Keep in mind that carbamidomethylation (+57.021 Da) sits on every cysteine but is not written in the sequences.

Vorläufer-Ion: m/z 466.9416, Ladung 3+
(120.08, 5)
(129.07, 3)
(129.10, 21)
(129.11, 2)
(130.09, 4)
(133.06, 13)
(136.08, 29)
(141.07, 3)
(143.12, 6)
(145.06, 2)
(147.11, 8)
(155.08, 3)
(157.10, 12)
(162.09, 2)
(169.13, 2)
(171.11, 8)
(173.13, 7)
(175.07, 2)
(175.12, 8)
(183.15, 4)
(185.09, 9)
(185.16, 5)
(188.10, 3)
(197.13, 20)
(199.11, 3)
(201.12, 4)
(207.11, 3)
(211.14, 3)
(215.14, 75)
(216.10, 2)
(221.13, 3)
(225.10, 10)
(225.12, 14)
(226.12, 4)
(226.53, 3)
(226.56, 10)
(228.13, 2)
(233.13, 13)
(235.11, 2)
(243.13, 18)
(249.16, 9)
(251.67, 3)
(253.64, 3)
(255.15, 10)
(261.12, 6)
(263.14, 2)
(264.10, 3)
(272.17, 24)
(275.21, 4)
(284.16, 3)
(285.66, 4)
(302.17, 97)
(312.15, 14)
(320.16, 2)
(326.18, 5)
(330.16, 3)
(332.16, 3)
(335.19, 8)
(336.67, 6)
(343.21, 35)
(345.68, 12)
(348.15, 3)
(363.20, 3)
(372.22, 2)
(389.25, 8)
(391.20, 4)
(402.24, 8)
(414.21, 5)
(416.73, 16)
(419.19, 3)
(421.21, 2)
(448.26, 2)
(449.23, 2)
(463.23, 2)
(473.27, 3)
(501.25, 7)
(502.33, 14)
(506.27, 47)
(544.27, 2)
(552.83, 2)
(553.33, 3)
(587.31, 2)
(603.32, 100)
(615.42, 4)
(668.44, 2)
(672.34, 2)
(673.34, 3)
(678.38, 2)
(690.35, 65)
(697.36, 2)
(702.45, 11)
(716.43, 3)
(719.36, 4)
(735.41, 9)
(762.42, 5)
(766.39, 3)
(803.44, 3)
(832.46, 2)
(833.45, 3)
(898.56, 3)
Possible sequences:
#1 YIHSPVSIINKK, probability 90%
Calculated monoisotopic mass: 1397.8031 Da
Share of listed intensity explained: 15%
Bonds covered: 8 of 11
Protein match: M42 family peptidase (CBS1_04250, A0ABX5QRI4)
Species: Fervidobacterium changbaicum
Residues whose order the peaks leave open: Y1-H3, P5-V6
Identified fragments: [(136.08, "Imm-Y"), (129.10, "y1-H2O"), (502.33, "y4"), (702.45, "y6"), (249.16, "a2"), (147.11, "y1"), (389.25, "y3"), (501.25, "b4"), (414.21, "b3"), (130.09, "y1-NH3"), (615.42, "y5"), (275.21, "y2"), (766.39, "b7-H2O"), (553.33, "y10-NH3 2+"), (898.56, "y8"), (251.67, "y4 2+"), (552.83, "y10-H2O 2+"), (372.22, "y3-NH3"), (697.36, "b6")]

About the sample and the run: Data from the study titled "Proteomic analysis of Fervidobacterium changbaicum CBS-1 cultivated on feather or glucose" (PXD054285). Material from Fervidobacterium changbaicum was analysed. Sample conditions: strain: CBS-1; genome: CP026721. Protease used: trypsin. Instrument | Orbitrap Exploris 480.